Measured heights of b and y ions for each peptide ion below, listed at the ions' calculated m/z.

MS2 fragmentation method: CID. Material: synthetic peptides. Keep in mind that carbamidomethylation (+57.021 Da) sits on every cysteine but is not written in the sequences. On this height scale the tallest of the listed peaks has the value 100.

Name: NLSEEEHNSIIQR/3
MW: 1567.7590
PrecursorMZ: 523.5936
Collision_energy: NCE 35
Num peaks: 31
152.09 1 y2^2
175.12 1 y1
208.63 1 y3^2
228.13 7 b2
265.18 1 y4^2
303.18 1 y2
308.69 1 y5^2
315.17 1 b3
416.26 5 y3
420.18 1 b7^2
434.24 1 y7^2
444.21 1 b4
477.20 1 b8^2
498.76 3 y8^2
529.35 1 y4
563.29 3 y9^2
573.25 3 b5
577.26 2 b10^2
616.38 1 y5
627.81 5 y10^2
671.32 100 y11^2
702.29 1 b6
727.87 2 y12^2
730.42 1 y6
839.35 1 b7
867.48 1 y7
953.40 1 b8
996.52 1 y8
1040.43 1 b9
1125.56 1 y9
1153.51 1 b10

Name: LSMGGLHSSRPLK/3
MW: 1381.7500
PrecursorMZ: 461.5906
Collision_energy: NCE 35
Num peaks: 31
147.11 1 y1
179.13 1 y3^2
201.12 7 b2
257.18 1 y4^2
260.20 1 y2
332.16 1 b3
344.21 1 y6^2
357.25 1 y3
389.19 1 b4
392.19 1 b8^2
412.74 1 y7^2
435.71 1 b9^2
446.21 1 b5
469.28 1 y8^2
497.79 1 y9^2
513.35 1 y4
526.30 17 y10^2
559.29 1 b6
562.29 1 b11^2
591.82 100 y11^2
600.38 1 y5
618.83 2 b12^2
635.34 58 y12^2
687.41 1 y6
696.35 1 b7
783.38 1 b8
824.47 1 y7
870.41 1 b9
937.56 1 y8
1026.51 1 b10
1123.57 1 b11

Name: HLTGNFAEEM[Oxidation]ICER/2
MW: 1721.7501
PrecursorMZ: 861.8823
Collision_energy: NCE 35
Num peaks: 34
251.15 13 b2
304.16 1 y2
352.20 3 b3
371.19 1 b7^2
409.22 2 b4
464.19 8 y3
500.23 1 b9^2
523.26 4 b5
527.22 1 y8^2
573.75 1 b10^2
577.28 6 y4
630.29 1 b11^2
670.33 10 b6
686.29 1 y11^2
710.31 1 b12^2
724.31 10 y5
736.81 2 y12^2
741.37 8 b7
774.83 1 b13^2
793.35 9 y13^2
853.35 100 y6
870.41 5 b8
982.40 16 y7
999.45 8 b9
1053.43 23 y8
1146.49 3 b10
1200.50 12 y9
1259.57 6 b11
1314.55 4 y10
1371.57 20 y11
1419.60 2 b12
1472.61 66 y12
1548.65 4 b13
1585.70 4 y13